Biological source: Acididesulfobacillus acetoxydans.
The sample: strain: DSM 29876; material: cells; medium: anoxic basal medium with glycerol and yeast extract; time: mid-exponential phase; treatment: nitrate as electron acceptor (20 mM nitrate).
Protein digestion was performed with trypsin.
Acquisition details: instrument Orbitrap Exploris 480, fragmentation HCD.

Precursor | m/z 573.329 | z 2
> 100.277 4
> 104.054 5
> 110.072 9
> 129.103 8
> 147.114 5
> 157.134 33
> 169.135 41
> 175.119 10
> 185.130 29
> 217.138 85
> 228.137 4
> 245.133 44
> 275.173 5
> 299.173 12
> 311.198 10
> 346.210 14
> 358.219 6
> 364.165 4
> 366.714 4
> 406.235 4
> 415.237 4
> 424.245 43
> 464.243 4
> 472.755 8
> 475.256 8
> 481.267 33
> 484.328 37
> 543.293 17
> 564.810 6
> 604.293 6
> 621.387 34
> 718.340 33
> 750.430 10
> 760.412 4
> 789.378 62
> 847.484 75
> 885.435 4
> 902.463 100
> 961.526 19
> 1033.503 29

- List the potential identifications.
  ALNPEHPVLR 0.99

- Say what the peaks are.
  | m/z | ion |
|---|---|
| 175.119 | y1 |
| 484.328 | y4 |
| 621.387 | y5 |
| 311.198 | y5²⁺ |
| 750.430 | y6 |
| 847.484 | y7 |
| 424.245 | y7²⁺ |
| 961.526 | y8 |
| 481.267 | y8²⁺ |
| 185.130 | b2 |
| 299.173 | b3 |
| 366.714 | y6-H2O²⁺ |
| 415.237 | y7-H2O²⁺ |
| 472.755 | y8-NH3²⁺ |
| 157.134 | a2 |
| 564.810 | p-NH3²⁺ |
| 228.137 | internal-LN |
| 364.165 | internal-PEH |
| 110.072 | imm H |
Looks chimeric with: IMLANEEAQK (2+, m/z 573.80): y1 147.114, b2 245.133, y2 275.173, y3 346.210, b3 358.219, y4 475.256, y5 604.293, y6 718.340, y7 789.378, y8 902.463, y9 1033.503